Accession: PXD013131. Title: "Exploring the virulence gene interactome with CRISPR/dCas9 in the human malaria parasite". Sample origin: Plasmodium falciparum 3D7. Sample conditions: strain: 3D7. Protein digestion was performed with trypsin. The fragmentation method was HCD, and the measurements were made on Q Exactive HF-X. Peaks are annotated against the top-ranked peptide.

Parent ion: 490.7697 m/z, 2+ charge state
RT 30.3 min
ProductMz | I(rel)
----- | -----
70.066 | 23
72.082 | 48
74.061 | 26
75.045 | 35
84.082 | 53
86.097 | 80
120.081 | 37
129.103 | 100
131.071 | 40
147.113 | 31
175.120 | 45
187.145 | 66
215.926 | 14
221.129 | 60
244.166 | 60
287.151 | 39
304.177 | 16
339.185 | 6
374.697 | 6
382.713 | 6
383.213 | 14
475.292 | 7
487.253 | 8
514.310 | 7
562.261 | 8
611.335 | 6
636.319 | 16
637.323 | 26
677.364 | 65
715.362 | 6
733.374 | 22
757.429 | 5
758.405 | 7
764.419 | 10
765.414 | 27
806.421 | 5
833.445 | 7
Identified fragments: 175.120 [y1 +R] | 339.185 [y5^2] | 304.177 [b2 +FR] | 514.310 [b4 +PL] | 806.421 [b6 +YE] | 287.151 [b2-17] | 70.066 [Imm-P] | 86.097 [Imm-L/I] | 120.081 [Imm-F]
Peptide candidates:
1. FRPLYER | fairly confident
Elemental formula: C46H69N13O11
Calculated mass: 979.5240 Da
Backbone bonds with an ion: 3 of 6
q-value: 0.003
Source protein: Inner membrane complex protein (PF3D7_0522600, Q8I3N7)
Organism: Plasmodium falciparum